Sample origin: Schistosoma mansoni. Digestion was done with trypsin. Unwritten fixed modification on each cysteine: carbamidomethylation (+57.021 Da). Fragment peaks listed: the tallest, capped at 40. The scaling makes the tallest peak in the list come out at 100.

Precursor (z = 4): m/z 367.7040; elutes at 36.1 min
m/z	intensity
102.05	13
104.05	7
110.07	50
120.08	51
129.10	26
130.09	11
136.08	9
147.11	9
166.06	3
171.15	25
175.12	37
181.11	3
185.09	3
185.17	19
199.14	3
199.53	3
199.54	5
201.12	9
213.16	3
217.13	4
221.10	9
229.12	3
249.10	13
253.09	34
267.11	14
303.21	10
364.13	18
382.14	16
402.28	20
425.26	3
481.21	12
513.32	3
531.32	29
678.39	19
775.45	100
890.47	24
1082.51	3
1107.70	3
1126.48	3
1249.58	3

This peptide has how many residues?
It contains 12 residues.

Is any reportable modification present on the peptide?
Nope.

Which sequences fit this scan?
IVVEHDPFEVKR
Assignment confidence: 99%

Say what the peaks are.
102.05 = immonium E, 110.07 = immonium H, 120.08 = immonium F, 171.15 = internal-VV-28, 175.12 = y1, 185.17 = a2, 199.14 = internal-VV, 201.12 = internal-VE-28, 213.16 = b2, 229.12 = internal-VE, 249.10 = internal-EH-18, 253.09 = internal-HD, 267.11 = internal-EH, 303.21 = y2, 364.13 = internal-EHD-18, 382.14 = internal-EHD, 402.28 = y3, 481.21 = internal-VEHD, 513.32 = y4-18, 531.32 = y4, 678.39 = y5, 775.45 = y6, 890.47 = y7

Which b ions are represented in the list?
b2.

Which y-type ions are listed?
y1, y2, y3, y4, y5, y6 and y7.

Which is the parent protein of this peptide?
Cytochrome-c oxidase (G4VST4), residues 64 to 75.

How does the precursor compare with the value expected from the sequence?
The calculated m/z comes out at 367.7043, for an error of -0.9 ppm.